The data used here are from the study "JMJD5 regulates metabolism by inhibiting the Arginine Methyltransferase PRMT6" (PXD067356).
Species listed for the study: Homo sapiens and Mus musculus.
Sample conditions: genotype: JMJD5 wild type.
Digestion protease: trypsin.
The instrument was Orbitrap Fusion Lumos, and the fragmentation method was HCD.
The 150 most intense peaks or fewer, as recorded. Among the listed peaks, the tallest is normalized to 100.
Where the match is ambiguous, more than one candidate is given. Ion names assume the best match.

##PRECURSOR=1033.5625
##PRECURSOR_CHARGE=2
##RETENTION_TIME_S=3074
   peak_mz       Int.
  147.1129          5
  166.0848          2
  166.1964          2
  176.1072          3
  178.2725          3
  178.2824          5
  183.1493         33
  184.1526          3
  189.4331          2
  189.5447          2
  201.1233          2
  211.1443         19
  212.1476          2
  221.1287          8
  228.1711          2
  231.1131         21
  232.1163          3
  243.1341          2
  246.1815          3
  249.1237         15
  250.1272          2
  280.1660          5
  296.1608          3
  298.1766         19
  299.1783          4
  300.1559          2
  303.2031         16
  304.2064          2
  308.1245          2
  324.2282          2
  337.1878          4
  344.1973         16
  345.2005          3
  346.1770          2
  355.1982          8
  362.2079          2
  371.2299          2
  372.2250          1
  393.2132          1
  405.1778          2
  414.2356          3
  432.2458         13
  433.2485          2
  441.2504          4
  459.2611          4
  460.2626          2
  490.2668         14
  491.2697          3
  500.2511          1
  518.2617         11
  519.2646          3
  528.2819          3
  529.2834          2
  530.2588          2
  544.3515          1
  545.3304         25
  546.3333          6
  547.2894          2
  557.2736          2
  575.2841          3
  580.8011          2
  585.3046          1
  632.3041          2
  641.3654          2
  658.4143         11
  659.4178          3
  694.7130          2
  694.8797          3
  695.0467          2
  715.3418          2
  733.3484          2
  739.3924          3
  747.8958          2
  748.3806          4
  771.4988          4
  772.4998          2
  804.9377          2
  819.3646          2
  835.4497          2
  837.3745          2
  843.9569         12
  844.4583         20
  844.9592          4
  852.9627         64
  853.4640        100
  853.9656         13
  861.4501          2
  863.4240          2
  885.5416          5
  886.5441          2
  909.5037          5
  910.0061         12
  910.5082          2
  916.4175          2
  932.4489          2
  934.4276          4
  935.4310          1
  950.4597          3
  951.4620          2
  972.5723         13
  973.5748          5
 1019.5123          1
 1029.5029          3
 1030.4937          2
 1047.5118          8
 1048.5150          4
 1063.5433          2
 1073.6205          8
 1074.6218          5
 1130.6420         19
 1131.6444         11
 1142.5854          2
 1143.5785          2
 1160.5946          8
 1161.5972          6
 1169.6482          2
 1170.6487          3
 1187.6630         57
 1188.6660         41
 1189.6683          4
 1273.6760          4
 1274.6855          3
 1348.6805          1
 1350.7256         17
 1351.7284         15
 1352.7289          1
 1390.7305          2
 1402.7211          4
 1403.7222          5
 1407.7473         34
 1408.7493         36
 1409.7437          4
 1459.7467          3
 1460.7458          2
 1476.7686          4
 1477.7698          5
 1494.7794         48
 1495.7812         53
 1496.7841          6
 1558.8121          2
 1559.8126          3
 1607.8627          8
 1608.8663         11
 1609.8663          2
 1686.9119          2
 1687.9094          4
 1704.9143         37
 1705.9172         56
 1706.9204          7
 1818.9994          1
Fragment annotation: [(147.1129, "y1 +K"), (246.1815, "y2 +V"), (303.2031, "y3 +G"), (432.2458, "y4 +E"), (545.3304, "y5 +L"), (658.4143, "y6 +I"), (771.4988, "y7 +L"), (885.5416, "y8 +N"), (972.5723, "y9 +S"), (1073.6205, "y10 +T"), (1130.6420, "y11 +G"), (1187.6630, "y12 +G"), (1350.7256, "y13 +Y"), (1407.7473, "y14 +G"), (1494.7794, "y15 +S"), (747.8958, "y15(2+)"), (1607.8627, "y16 +L"), (1704.9143, "y17 +P"), (852.9627, "y17(2+)"), (909.5037, "y18(2+) +I"), (249.1237, "b2 +FT"), (362.2079, "b3 +I"), (459.2611, "b4 +P"), (228.1711, "y2-H2O"), (414.2356, "y4-H2O"), (1169.6482, "y12-H2O"), (1390.7305, "y14-NH3"), (1476.7686, "y15-H2O"), (1686.9119, "y17-H2O"), (843.9569, "y17-H2O(2+)"), (231.1131, "b2-H2O"), (344.1973, "b3-H2O"), (441.2504, "b4-H2O"), (641.3654, "b6-H2O"), (861.4501, "b8-H2O"), (221.1287, "a2"), (183.1493, "int. IP-CO"), (201.1233, "int. LS"), (211.1443, "int. IP"), (243.1341, "int. LE"), (280.1660, "int. PLS-H2O"), (298.1766, "int. PLS"), (300.1559, "int. LEG"), (308.1245, "int. SGY"), (324.2282, "int. IPL"), (355.1982, "int. PLSG"), (518.2617, "int. PLSGY"), (575.2841, "int. PLSGYG"), (184.1526, "int. IP-CO iso1"), (212.1476, "int. IP iso1"), (232.1163, "b2-H2O iso1"), (250.1272, "b2 iso1"), (299.1783, "int. PLS iso1"), (304.2064, "y3 iso1"), (345.2005, "b3-H2O iso1"), (433.2485, "y4 iso1"), (460.2626, "b4 iso1"), (519.2646, "int. PLSGY iso1"), (546.3333, "y5 iso1"), (659.4178, "y6 iso1"), (772.4998, "y7 iso1"), (844.4583, "y17-H2O(2+) iso1"), (844.9592, "y17-H2O(2+) iso2"), (853.4640, "y17(2+) iso1"), (853.9656, "y17(2+) iso2"), (886.5441, "y8 iso1"), (973.5748, "y9 iso1"), (1074.6218, "y10 iso1"), (1131.6444, "y11 iso1"), (1170.6487, "y12-H2O iso1"), (1188.6660, "y12 iso1"), (1189.6683, "y12 iso2"), (1351.7284, "y13 iso1"), (1352.7289, "y13 iso2"), (1408.7493, "y14 iso1"), (1409.7437, "y14 iso2"), (1477.7698, "y15-H2O iso1"), (1495.7812, "y15 iso1"), (1496.7841, "y15 iso2"), (1608.8663, "y16 iso1"), (1609.8663, "y16 iso2"), (1705.9172, "y17 iso1"), (1706.9204, "y17 iso2")]
Matches:
#1 FTIPLSGYGGTSNLILEGVK 0.99
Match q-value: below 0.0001 | Protein match: Centrosomal protein of 192 kDa (CEP192, Q8TEP8) | Measured neutral mass: 2065.110 Da | Order taken from the database: F1-T2